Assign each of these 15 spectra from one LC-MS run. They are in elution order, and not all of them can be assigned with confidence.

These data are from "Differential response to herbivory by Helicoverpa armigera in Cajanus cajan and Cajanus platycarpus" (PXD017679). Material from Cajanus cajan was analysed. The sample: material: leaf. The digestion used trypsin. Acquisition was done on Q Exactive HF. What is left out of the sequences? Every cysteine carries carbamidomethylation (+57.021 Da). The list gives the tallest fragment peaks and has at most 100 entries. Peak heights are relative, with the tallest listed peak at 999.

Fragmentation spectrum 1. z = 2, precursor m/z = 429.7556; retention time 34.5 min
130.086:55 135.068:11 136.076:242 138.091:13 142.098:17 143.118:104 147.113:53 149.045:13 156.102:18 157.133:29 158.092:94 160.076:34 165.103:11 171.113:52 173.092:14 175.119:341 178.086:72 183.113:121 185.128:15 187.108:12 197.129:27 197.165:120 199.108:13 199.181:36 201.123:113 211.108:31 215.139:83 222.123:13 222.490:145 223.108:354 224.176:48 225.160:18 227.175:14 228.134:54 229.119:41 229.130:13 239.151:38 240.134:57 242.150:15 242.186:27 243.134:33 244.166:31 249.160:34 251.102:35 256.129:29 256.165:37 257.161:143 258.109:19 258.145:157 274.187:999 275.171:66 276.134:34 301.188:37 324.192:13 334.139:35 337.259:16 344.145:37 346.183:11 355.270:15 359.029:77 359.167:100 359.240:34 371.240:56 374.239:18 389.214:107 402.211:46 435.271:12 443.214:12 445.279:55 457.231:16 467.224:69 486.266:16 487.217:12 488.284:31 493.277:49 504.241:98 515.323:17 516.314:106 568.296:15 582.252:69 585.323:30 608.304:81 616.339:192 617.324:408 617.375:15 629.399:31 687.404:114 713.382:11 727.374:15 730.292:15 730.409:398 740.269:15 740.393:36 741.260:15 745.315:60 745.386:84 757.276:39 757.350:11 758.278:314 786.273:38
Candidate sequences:
  KLENVQK	95%
Theoretical neutral mass: 857.4971 Da
Precursor error: -0.5 ppm
Bond coverage: 6 of 6
Protein's organism: Cajanus cajan
Stretches of unproven order: none
Annotation: {"147.11": "y1 +K", "275.17": "y2 +Q", "374.24": "y3 +V", "488.28": "y4 +N", "617.32": "y5 +E", "730.41": "y6 +L", "242.19": "b2 +KL", "130.09": "y1-NH3", "257.16": "y2-H2O", "258.15": "y2-NH3", "713.38": "y6-NH3", "224.18": "b2-H2O", "225.16": "b2-NH3"}

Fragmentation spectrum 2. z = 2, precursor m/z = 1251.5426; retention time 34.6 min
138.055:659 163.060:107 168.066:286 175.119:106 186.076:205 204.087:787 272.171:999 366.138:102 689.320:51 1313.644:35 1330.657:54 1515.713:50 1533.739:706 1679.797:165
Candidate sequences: unassigned

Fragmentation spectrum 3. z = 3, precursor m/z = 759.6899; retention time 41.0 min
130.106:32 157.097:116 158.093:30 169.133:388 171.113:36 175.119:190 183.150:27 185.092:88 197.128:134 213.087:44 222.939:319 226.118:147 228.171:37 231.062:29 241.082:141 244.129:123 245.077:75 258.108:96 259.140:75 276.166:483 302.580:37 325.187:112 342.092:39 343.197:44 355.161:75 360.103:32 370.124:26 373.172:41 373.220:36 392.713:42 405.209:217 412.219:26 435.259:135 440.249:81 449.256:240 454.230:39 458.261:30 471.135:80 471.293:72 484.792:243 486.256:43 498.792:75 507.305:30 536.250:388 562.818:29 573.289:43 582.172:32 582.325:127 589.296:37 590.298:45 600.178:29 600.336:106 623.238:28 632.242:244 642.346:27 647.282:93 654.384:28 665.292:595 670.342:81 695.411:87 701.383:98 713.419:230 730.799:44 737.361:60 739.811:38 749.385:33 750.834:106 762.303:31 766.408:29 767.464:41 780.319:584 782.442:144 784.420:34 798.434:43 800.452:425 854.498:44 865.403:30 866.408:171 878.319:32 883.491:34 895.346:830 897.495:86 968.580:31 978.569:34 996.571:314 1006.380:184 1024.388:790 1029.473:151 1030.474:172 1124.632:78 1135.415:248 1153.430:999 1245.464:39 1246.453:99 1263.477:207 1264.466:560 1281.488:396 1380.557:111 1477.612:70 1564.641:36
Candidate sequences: unidentified

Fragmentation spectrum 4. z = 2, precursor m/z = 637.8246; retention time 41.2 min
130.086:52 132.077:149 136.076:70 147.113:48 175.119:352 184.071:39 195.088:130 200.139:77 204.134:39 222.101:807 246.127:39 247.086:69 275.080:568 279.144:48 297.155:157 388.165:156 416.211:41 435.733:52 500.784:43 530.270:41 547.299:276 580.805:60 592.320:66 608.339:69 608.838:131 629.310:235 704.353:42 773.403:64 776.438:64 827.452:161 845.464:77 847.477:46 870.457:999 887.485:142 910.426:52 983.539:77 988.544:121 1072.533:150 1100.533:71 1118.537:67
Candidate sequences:
  NCLPSRPFQR	90%
Theoretical neutral mass: 1273.6350 Da
Precursor error: -0.3 ppm
Bond coverage: 5 of 9
Protein's organism: Cajanus cajan
Stretches of unproven order: P4-R6, P7-Q9
Annotation: {"175.12": "y1 +R", "547.30": "y4 +PFQ", "887.49": "y7 +PSR", "500.78": "y8²⁺ +L", "580.81": "y9²⁺ +C", "275.08": "b2 +NC", "388.17": "b3 +L", "1100.53": "b9", "530.27": "y4-NH3", "773.40": "y6-NH3", "870.46": "y7-NH3", "435.73": "y7-NH3²⁺", "983.54": "y8-NH3", "247.09": "a2", "1072.53": "a9", "629.31": "precursor-NH3²⁺"}

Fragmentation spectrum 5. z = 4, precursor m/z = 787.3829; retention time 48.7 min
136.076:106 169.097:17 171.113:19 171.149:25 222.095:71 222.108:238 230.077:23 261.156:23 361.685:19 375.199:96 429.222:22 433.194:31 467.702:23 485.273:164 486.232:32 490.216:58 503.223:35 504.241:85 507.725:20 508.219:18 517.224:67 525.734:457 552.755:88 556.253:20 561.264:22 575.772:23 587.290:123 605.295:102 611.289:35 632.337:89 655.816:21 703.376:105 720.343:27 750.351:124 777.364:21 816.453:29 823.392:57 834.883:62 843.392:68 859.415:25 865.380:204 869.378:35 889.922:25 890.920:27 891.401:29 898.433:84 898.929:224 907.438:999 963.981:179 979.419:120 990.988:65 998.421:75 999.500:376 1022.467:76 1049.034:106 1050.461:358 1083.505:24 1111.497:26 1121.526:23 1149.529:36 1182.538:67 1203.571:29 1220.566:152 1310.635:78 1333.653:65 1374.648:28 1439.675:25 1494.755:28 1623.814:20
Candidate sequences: no reliable match

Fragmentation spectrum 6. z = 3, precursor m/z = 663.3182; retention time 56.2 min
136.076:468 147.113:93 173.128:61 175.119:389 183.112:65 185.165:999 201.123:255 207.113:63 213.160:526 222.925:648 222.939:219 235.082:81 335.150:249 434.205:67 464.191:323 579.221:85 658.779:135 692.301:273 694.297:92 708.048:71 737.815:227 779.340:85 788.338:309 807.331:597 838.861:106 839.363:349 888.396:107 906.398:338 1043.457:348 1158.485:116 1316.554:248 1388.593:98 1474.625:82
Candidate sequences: no confident match

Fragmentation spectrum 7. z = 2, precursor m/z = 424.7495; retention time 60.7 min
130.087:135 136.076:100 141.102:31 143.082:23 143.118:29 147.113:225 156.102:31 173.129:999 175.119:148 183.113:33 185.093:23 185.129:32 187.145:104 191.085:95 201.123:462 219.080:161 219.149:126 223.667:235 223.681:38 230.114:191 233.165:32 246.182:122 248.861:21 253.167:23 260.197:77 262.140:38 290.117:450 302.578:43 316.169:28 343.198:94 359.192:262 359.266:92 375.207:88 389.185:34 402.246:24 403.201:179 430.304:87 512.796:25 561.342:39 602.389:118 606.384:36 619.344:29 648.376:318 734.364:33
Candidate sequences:
  SLSMALVK	95%
Theoretical neutral mass: 847.4837 Da
Precursor error: +0.8 ppm
Bond coverage: 6 of 7
Protein's organism: Cajanus cajan
Stretches of unproven order: S1-L2
Annotation: {"147.11": "y1 +K", "246.18": "y2 +V", "359.27": "y3 +L", "430.30": "y4 +A", "561.34": "y5 +M", "648.38": "y6 +S", "201.12": "b2 +SL", "130.09": "y1-NH3", "183.11": "b2-H2O", "173.13": "a2", "185.13": "int(AL)", "191.09": "int(SM-CO)", "219.08": "int(SM)", "290.12": "int(SMA)", "316.17": "int(MAL)", "403.20": "int(LSMA)"}

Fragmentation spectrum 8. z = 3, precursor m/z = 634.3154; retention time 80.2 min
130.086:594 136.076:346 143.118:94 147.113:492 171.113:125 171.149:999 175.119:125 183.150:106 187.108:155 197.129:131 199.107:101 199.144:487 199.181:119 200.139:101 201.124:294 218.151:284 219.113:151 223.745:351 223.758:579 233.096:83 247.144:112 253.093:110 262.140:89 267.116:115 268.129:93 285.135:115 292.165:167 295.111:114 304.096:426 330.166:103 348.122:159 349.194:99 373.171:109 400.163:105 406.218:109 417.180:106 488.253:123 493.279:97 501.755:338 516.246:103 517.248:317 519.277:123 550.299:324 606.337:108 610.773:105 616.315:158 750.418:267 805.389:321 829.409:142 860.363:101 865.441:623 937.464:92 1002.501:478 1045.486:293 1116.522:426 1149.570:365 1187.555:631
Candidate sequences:
  KYMTDLFHDSLGFGAAK	98%
Theoretical neutral mass: 1899.9189 Da
Precursor error: +2.9 ppm
Bond coverage: 9 of 16
Protein's organism: Cajanus cajan
Stretches of unproven order: K1-Y2, M3-L6, S10-L11, F13-A15
Annotation: {"147.11": "y1 +K", "218.15": "y2 +A", "493.28": "y5 +FGA", "247.14": "y5²⁺", "550.30": "y6 +G", "750.42": "y8 +SL", "865.44": "y9 +D", "1002.50": "y10 +H", "501.76": "y10²⁺", "1149.57": "y11 +F", "805.39": "y15²⁺", "292.17": "b2 +KY", "130.09": "y1-NH3", "200.14": "y2-H2O", "201.12": "y2-NH3", "610.77": "b10-H2O²⁺", "330.17": "int(TDL)", "348.12": "int(MTD)", "373.17": "int(DSLG)", "400.16": "int(FHD)", "136.08": "immonium Y"}

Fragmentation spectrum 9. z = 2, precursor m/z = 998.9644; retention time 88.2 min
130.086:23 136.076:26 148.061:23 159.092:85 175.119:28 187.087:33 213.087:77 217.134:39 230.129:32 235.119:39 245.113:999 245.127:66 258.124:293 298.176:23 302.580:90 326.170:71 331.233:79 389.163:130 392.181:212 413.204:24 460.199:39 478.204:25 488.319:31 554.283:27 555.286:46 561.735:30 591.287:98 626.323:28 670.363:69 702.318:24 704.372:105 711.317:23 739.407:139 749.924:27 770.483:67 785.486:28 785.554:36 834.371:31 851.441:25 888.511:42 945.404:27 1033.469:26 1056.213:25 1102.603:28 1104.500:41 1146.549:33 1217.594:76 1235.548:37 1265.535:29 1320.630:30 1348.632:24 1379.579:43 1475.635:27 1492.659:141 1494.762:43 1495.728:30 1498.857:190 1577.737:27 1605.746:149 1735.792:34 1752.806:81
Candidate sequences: not identified

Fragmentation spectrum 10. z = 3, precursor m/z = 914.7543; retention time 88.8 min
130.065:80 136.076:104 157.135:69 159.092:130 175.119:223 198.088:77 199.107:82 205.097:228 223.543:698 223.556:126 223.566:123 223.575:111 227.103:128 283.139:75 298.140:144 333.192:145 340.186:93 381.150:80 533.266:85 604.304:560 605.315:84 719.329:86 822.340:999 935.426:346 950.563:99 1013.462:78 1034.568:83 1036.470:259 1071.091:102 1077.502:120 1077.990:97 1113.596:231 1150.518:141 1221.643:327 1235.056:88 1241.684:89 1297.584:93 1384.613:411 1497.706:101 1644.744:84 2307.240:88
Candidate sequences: unidentified

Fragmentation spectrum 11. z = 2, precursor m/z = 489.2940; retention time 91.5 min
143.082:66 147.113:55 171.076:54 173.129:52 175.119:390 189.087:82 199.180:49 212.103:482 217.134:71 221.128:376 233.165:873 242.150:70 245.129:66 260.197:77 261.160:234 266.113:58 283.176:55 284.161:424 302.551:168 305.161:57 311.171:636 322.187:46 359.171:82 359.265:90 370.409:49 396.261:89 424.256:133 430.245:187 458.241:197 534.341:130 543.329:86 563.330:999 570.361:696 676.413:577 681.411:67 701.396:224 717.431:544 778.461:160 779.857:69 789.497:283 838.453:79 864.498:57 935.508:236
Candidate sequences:
  LFFPNVLK	90%
  STLIGALFR	5%
Theoretical neutral mass: 976.5746 Da
Precursor error: -1.2 ppm
Bond coverage: 6 of 7
Protein's organism: Cajanus cajan
Stretches of unproven order: P4-N5
Annotation, taking the likeliest candidate: {"147.11": "y1 +K", "260.20": "y2 +L", "359.27": "y3 +V", "570.36": "y5 +PN", "717.43": "y6 +F", "864.50": "y7 +F", "261.16": "b2 +LF", "233.17": "a2", "311.17": "int(PNV)", "359.17": "int(FPN)", "424.26": "int(PNVL)", "458.24": "int(FPNV)"}

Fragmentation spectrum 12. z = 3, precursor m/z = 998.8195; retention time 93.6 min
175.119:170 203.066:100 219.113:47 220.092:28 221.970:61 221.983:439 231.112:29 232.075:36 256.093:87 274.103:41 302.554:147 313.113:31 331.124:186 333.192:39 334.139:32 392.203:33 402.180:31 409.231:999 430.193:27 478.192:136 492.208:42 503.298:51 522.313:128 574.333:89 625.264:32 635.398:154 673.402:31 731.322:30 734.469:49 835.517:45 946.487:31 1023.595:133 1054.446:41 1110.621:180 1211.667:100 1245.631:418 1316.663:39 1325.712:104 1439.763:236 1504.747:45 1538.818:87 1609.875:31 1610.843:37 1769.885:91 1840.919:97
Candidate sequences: no confident match
Some peaks fit a peptide that may have been co-isolated: DSAFASTAPMAASDVAGIWK, 2+, precursor 998.48. Ions: b2 203.07, b3 274.10, y2 333.19, b5 492.21, y4 503.30, y5 574.33, y6 673.40, y12 1245.63, y13 1316.66, y15 1504.75

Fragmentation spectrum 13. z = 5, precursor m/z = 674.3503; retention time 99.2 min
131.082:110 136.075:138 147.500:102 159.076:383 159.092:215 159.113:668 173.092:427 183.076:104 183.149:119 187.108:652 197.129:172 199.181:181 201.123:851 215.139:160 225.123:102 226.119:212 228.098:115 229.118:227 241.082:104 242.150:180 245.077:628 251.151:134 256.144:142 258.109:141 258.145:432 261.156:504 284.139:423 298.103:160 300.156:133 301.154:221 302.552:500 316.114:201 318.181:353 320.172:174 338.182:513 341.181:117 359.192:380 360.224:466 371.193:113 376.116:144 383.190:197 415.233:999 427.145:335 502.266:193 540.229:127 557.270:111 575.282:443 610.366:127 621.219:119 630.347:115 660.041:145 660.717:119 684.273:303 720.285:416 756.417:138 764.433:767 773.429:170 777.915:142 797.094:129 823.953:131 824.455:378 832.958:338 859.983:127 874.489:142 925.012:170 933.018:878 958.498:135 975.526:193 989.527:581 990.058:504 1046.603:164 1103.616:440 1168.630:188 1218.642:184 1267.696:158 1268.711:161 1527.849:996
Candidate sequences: no confident match

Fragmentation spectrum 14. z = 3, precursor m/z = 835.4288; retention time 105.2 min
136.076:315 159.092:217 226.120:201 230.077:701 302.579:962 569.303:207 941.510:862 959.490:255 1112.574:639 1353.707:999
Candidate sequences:
  DGGFTVLANYIGALGNPQNTKPEK	60%
Annotation: {"941.51": "y8", "1112.57": "y10 +GN", "1353.71": "y13 +GAL", "230.08": "b3 +DGG", "226.12": "int(PQ)", "569.30": "int(PQNTK)", "136.08": "immonium Y"}

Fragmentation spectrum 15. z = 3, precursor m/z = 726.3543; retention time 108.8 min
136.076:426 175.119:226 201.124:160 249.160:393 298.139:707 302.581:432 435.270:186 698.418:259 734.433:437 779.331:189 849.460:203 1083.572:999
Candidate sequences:
  DSIYLLDNCPHDWLFLR	90%
Theoretical neutral mass: 2176.0412 Da
Precursor error: -0.0 ppm
Bond coverage: 5 of 16
Protein's organism: Cajanus cajan
Stretches of unproven order: D1-C9, P10-H11, W13-L14, F15-L16
Annotation: {"175.12": "y1 +R", "435.27": "y3 +FL", "734.43": "y5 +WL", "849.46": "y6 +D", "1083.57": "y8 +PH", "298.14": "b3-H2O", "201.12": "int(SI)", "136.08": "immonium Y"}